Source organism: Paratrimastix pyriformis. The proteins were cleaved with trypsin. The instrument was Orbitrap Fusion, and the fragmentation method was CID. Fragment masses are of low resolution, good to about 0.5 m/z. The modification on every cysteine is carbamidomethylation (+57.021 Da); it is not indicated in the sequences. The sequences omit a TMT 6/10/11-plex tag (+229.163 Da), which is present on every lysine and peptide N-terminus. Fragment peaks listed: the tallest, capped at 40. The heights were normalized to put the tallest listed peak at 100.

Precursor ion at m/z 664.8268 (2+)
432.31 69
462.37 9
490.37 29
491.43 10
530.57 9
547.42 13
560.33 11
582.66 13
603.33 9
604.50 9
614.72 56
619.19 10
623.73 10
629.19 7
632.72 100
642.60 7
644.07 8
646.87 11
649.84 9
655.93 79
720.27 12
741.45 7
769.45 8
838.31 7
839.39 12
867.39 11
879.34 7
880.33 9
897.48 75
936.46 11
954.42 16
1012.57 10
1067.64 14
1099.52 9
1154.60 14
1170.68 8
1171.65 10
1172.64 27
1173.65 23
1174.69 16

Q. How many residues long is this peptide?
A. 9 amino acid residues.

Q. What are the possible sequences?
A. SDQCFSISR 99%

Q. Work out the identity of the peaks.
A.
ion	m/z
parent-18^2	655.93
y7	897.48
b2	432.31
b6	954.42
b7	1067.64
b8	1154.60
b4	720.27
a5	839.39
b3	560.33
b6-18	936.46
b5	867.39
y8	1012.57
y4	462.37
y6	769.45
y7-18	879.34

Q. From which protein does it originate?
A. Exportin-1/Importin-beta-like domain-containing protein (PAPYR_7513, A0ABQ8UFC4), residues 37 to 45.

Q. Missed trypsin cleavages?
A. Zero.

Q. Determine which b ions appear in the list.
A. b2, b3, b4, b5, b6, b7 and b8.